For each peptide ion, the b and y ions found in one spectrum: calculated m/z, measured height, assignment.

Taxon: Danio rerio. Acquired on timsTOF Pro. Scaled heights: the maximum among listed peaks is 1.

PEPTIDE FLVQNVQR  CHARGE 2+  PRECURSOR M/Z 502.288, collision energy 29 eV
[303.178,1.000] y2
[402.246,0.481] y3
[516.289,0.731] y4
[644.347,0.481] y5
[743.416,0.192] y6
[856.500,0.192] y7

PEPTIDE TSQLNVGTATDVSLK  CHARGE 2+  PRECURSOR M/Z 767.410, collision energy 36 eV
[260.197,0.316] y2
[317.146,0.522] b3
[347.229,0.243] y3
[430.230,0.926] b4
[446.297,0.728] y4
[544.273,1.000] b5
[561.324,0.603] y5
[643.341,0.478] b6
[662.372,0.360] y6
[700.362,0.250] b7
[733.409,0.257] y7
[801.410,0.066] b8
[834.457,0.323] y8
[872.447,0.265] b9
[891.478,0.581] y9
[973.495,0.154] b10
[990.547,0.147] y10
[1104.589,0.081] y11
[1217.674,0.074] y12

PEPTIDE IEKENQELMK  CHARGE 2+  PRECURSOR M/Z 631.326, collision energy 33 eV
[243.134,0.562] b2
[278.153,0.616] y2
[371.229,0.192] b3
[391.237,0.507] y3
[500.271,0.178] b4
[520.280,0.274] y4
[614.314,0.274] b5
[648.339,0.644] y5
[742.373,0.658] b6
[762.381,1.000] y6
[871.416,0.301] b7
[891.424,0.959] y7
[1019.519,0.699] y8
[1115.540,0.164] b9
[1148.562,0.233] y9

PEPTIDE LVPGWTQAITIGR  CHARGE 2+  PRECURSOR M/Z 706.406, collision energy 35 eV
[213.160,0.109] b2
[232.140,0.120] y2
[310.213,0.257] b3
[345.224,0.262] y3
[367.234,0.279] b4
[446.272,1.000] y4
[553.313,0.137] b5
[559.356,0.148] y5
[630.393,0.339] y6
[654.361,0.098] b6
[758.452,0.137] y7
[859.500,0.208] y8
[1045.579,0.153] y9
[1102.600,0.115] y10
[1199.653,0.164] y11

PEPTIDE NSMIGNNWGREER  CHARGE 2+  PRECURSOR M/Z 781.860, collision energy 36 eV
[304.162,1.000] y2
[333.123,0.193] b3
[433.204,0.702] y3
[446.207,0.684] b4
[731.314,0.421] b7
[832.406,0.456] y6
[1117.513,0.702] y9
[1259.559,0.316] b11

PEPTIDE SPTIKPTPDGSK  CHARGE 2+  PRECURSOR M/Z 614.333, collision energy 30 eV
[286.140,0.235] b3
[291.166,0.306] y3
[399.224,0.092] b4
[406.193,0.347] y4
[503.246,0.255] y5
[527.319,0.592] b5
[604.294,0.541] y6
[624.372,0.388] b6
[701.346,1.000] y7
[725.419,0.092] b7
[829.441,0.643] y8
[937.499,0.602] b9
[942.525,0.122] y9
[994.520,0.306] b10
[1081.552,0.122] b11

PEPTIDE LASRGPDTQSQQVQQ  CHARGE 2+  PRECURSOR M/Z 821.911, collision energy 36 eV
[275.135,0.395] y2
[374.203,0.613] y3
[428.262,0.344] b4
[485.283,0.286] b5
[502.262,0.546] y4
[582.336,0.386] b6
[630.321,0.471] y5
[697.363,1.000] b7
[717.353,0.302] y6
[798.410,0.361] b8
[845.411,0.109] y7
[926.469,0.454] b9
[946.459,0.739] y8
[1013.501,0.454] b10
[1141.560,0.202] b11
[1158.539,0.344] y10
[1215.560,0.386] y11
[1269.618,0.092] b12
[1368.687,0.076] b13

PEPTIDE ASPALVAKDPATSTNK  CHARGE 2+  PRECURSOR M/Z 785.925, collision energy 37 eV
[256.129,0.281] b3
[261.156,0.390] y2
[327.166,0.988] b4
[362.203,0.805] y3
[440.250,1.000] b5
[449.235,0.427] y4
[539.319,0.792] b6
[550.283,0.134] y5
[610.356,0.585] b7
[718.373,0.963] y7
[738.451,0.134] b8
[833.400,0.232] y8
[853.478,0.951] b9
[961.495,0.768] y9
[1032.532,0.415] y10
[1131.600,0.219] y11
[1244.684,0.451] y12

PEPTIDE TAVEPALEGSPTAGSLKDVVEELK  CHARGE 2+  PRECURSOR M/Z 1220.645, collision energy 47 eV
[401.203,0.635] b4
[518.282,0.212] y4
[569.293,1.000] b6
[682.377,0.539] b7
[716.419,0.596] y6
[811.420,0.212] b8
[831.446,0.865] y7
[868.441,0.654] b9
[1153.573,0.192] b12
[1224.611,0.173] b13
[1485.816,0.500] y14
[1629.869,0.212] y16

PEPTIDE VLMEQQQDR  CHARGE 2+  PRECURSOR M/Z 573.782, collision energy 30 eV
[290.146,0.230] y2
[344.200,0.414] b3
[418.204,0.575] y3
[473.243,0.621] b4
[546.263,0.356] y4
[601.301,0.230] b5
[674.322,0.471] y5
[803.364,1.000] y6
[934.405,0.540] y7
[1047.489,0.506] y8

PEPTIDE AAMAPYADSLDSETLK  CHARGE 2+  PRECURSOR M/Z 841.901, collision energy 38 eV
[260.197,0.393] y2
[274.122,1.000] b3
[345.159,0.887] b4
[361.245,0.457] y3
[442.212,0.446] b5
[490.287,0.188] y4
[577.319,0.102] y5
[605.275,0.059] b6
[676.312,0.118] b7
[692.346,0.489] y6
[805.430,0.220] y7
[892.462,0.247] y8
[991.455,0.172] b10
[1007.489,0.215] y9
[1078.526,0.285] y10
[1241.590,0.344] y11
[1338.642,0.102] y12

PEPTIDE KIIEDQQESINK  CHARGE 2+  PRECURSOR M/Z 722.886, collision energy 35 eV
[261.156,0.937] y2
[355.270,0.428] b3
[374.240,1.000] y3
[461.272,0.667] y4
[484.313,0.508] b4
[590.314,0.143] y5
[599.340,0.397] b5
[727.398,0.619] b6
[961.458,0.190] y8
[984.500,0.540] b8
[1203.585,0.349] y10